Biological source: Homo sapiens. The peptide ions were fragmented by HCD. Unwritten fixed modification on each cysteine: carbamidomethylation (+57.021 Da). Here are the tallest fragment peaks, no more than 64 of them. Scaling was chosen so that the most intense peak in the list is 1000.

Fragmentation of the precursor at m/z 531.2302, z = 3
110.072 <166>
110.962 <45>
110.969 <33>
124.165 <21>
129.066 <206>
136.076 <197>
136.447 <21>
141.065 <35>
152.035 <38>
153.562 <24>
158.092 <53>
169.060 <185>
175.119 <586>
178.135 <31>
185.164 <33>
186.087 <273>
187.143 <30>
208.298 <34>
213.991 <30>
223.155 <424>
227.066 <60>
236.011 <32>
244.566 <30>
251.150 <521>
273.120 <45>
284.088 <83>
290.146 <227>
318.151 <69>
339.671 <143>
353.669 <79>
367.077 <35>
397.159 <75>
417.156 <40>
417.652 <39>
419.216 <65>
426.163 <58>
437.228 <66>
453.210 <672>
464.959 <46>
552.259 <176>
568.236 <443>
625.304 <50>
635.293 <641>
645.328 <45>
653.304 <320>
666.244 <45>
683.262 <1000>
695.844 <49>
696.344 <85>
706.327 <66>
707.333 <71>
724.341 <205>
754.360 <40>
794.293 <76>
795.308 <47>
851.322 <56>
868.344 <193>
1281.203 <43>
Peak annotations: 110.072 -> immonium H | 129.066 -> int AG | 136.076 -> immonium Y | 158.092 -> y1-NH3 | 175.119 -> y1 | 186.087 -> int GQ | 223.155 -> a2 | 251.150 -> b2 | 273.120 -> y2-NH3 | 290.146 -> y2 | 318.151 -> b5-H2O++ | 353.669 -> b6-H2O++ | 397.159 -> y6-H2O++ | 419.216 -> b3-H2O | 426.163 -> y7-NH3++ | 437.228 -> b3 | 453.210 -> y3 | 552.259 -> b4 | 568.236 -> y4 | 635.293 -> b5-H2O | 653.304 -> b5 | 683.262 -> y5 | 696.344 -> a6 | 706.327 -> b6-H2O | 724.341 -> b6 | 794.293 -> y6-NH3 | 851.322 -> y7-NH3 | 868.344 -> y7
Interpretation: HIWDTAGQDDYDR (0.99)
PTMs: none
Molecular formula: C68H94N20O25
Precursor mass error: -0.7 ppm
Matched intensity: 83%
From protein: Rho-related GTP-binding protein RhoD (RHOD, O00212)
Organism: Homo sapiens
Observed mass: 1590.669 Da
Order taken from the database: H1-I2, G7-Q8